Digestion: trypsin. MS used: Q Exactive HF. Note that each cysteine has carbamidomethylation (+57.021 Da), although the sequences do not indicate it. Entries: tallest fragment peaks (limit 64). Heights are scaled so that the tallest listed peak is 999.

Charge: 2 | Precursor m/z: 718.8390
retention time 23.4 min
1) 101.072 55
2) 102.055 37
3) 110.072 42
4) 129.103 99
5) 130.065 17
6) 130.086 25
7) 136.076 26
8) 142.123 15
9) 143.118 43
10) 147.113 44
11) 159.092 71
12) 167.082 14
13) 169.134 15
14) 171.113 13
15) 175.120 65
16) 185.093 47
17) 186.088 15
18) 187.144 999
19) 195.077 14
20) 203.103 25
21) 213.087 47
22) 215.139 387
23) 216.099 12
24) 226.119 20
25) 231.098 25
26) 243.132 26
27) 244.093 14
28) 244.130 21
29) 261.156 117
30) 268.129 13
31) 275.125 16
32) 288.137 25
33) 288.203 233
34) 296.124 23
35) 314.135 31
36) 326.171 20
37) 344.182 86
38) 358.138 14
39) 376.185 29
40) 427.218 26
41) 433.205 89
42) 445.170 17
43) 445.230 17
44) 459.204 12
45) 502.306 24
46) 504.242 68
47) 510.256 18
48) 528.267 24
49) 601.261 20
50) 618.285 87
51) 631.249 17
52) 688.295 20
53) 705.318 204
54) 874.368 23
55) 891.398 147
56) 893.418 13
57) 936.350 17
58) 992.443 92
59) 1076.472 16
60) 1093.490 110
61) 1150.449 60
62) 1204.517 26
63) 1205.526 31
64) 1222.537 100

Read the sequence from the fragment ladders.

The precursor is at m/z 718.8390, its charge is 2+, and its neutral mass is 1435.663 Da.

y fragments, read from the C-terminus, starting with one water and one proton (19.018):
y1 147.113: +128.095 = K
y2 261.156: +114.043 = N
y3 376.185: +115.029 = D
y4 433.205: +57.020 = G
y5 504.242: +71.037 = A
y6 618.285: +114.043 = N
y7 705.318: +87.033 = S
y8 891.398: +186.080 = W
y9 992.443: +101.045 = T
y10 1093.490: +101.047 = T
y11 1222.537: +129.047 = E
What is left from the last y ion to MH+: 214.13 = a gap that fits L/I + T (order open)

Take a proton (1.007) as the start and read the b series from the N-terminus:
b2 215.139: +214.132 = a gap that fits L/I + T (order open)
b3 344.182: +129.043 = E
b4 445.230: +101.048 = T

From these steps alone: (214.132 Da)ETTWSNAGDNK.

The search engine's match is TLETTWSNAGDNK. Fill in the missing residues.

214.132 Da is TL, whose residues add up to 214.132.
The peptide's calculated mass is 1435.658 Da.

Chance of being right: 0.99
Identified fragments: 147.113 [y1]; 261.156 [y2]; 376.185 [y3]; 433.205 [y4]; 504.242 [y5]; 618.285 [y6]; 705.318 [y7]; 891.398 [y8]; 992.443 [y9]; 1093.490 [y10]; 1222.537 [y11]; 215.139 [b2]; 344.182 [b3]; 445.230 [b4]; 129.103 [y1-H2O]; 130.086 [y1-NH3]; 244.130 [y2-NH3]; 601.261 [y6-NH3]; 688.295 [y7-NH3]; 874.368 [y8-NH3]; 1076.472 [y10-NH3]; 1204.517 [y11-H2O]; 326.171 [b3-H2O]; 427.218 [b4-H2O]; 528.267 [b5-H2O]; 187.144 [a2]; 185.093 [int TT-H2O]; 186.088 [int NA]; 203.103 [int TT]; 213.087 [int ET-H2O]; 231.098 [int ET]; 243.132 [int LE]; 244.093 [int AGD]; 288.137 [int TW]; 358.138 [int NAGD]; 102.055 [immonium E]; 159.092 [immonium W]; 1205.526 [y11-H2O iso1]